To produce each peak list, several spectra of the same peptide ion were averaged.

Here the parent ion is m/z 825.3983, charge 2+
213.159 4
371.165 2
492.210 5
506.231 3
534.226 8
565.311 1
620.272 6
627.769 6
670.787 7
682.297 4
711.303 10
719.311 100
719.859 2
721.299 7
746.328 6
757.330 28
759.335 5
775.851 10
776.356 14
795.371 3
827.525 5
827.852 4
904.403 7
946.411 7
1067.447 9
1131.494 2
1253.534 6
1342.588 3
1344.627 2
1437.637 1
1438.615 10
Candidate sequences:
1. VLPSWYFHQNAC[+57.0215]K 99%
Modifications: carbamidomethylation on C12
Elemental formula: C77H108N20O19S
Share of listed intensity explained: 73%
Stretches of unproven order: N10-K13
Fragment ions: 213.159 (b2); 371.165 (PSW internal); 492.210 (y4); 534.226 (y8(2+)); 565.311 (b5-18); 620.272 (y5); 670.787 (y10(2+)); 719.311 (y11(2+)); 757.330 (y6); 775.851 (y12(2+)); 776.356 (y12(2+) 13C); 904.403 (y7); 1067.447 (y8); 1253.534 (y9); 1437.637 (y11)

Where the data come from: Organism: Zea mays. The technique used to fragment the peptides was CID.